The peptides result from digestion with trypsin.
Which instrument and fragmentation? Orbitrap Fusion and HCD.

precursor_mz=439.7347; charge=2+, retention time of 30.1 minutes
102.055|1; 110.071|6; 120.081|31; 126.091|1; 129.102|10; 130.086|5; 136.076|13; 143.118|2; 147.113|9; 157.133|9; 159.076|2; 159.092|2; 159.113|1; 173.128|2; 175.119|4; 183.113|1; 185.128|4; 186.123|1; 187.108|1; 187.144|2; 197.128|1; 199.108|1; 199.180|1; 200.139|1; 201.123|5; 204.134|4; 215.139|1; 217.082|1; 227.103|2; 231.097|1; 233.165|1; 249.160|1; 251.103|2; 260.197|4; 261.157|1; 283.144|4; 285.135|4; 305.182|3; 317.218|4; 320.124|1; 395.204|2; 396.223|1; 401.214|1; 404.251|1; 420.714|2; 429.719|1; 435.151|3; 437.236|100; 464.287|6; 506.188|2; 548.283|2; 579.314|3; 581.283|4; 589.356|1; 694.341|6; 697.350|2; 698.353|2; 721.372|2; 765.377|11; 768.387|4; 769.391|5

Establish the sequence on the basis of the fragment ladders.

For the precursor at m/z 439.7347 in charge state 2+, the neutral mass is 877.455 Da.

y series, C-terminal end first, starting from the mass of water plus a proton (19.018):
y1 147.113: +128.095 = K
y2 260.197: +113.084 = L/I
y3 317.218: +57.021 = G
y4 464.287: +147.069 = F
y5 579.314: +115.027 = D
y6 694.341: +115.027 = D
y7 765.377: +71.036 = A
From: last y ion; to: whole peptide (MH+); difference: 113.09 = L/I

The matched peptide reads IADDFGIK and has a calculated mass of 877.455 Da. The mass differences alone cannot distinguish L from I.

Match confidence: confident, 99%
Fragment annotation: 120.08 is imm F, 129.10 is y1-H2O, 130.09 is y1-NH3, 147.11 is y1, 157.13 is a2, 185.13 is b2, 260.20 is y2, 317.22 is y3, 320.12 is internal DFG, 435.15 is internal DDFG, 464.29 is y4, 579.31 is y5, 694.34 is y6, 765.38 is y7